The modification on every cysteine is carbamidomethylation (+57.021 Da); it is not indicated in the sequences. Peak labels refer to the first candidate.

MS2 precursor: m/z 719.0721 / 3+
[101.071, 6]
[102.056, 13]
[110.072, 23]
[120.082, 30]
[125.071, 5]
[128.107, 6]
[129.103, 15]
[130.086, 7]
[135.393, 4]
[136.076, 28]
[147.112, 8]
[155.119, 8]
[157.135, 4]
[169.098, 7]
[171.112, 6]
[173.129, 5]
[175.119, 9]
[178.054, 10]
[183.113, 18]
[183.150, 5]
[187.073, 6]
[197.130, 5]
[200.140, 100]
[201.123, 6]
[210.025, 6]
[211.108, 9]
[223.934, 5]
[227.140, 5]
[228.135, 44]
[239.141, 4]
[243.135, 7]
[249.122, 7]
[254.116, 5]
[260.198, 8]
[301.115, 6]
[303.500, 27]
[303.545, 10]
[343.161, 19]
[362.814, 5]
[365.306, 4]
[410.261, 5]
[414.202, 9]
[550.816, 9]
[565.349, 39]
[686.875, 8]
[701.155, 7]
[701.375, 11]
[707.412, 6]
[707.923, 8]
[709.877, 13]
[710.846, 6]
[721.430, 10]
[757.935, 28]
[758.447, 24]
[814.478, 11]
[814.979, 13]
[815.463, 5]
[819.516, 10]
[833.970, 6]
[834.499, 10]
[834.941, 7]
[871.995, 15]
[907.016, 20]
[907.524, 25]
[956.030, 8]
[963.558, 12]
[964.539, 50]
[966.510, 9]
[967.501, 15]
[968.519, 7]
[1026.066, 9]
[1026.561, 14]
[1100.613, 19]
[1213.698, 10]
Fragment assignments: 147.112 y(1), 260.198 y(2), 565.349 y(5), 721.430 y(7), 963.558 y(9), 1100.613 y(10), 550.816 y(10)(2+), 1213.698 y(11), 707.412 y(13)(2+), 757.935 y(14)(2+), 814.478 y(15)(2+), 907.016 y(17)(2+), 964.539 y(18)(2+), 228.135 b(2), 343.161 b(3), 414.202 b(4), 129.103 y(1)-H2O, 130.086 y(1)-NH3, 956.030 y(18)-NH3(2+), 211.108 b(2)-NH3, 200.140 a(2), 169.098 internal PA, 171.112 internal IG, 173.129 internal SI-CO, 183.113 internal SI-H2O, 187.073 internal DA, 197.130 internal VP, 201.123 internal SI, 243.135 internal EI, 301.115 internal DAN, 102.056 imm. E, 110.072 imm. H, 814.979 y(15)(2+) M+1, 907.524 y(17)(2+) M+1
Interpretation: NLDANITSIIHEIGVPAHIK, 99%
Elemental formula: C96H159N27O29 | Monoisotopic mass: 2154.1797 Da | Precursor mass error: +6.8 ppm | Explained intensity: 60% | Bond coverage: 13 of 19 | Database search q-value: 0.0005 | Order taken from the database: N1-L2, S8-I9, E12-I13, G14-V15, P16-H18

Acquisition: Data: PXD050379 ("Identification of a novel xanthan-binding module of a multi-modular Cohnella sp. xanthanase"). The sample analysed here came from Cohnella sp. Sample conditions: strain: 56 VKM B-36720; genome: JAZDQE000000000; material: culture supernatant (secretome); extract: in-gel tryptic digest. Protease for the digest: trypsin. Measured on Q Exactive HF (HCD).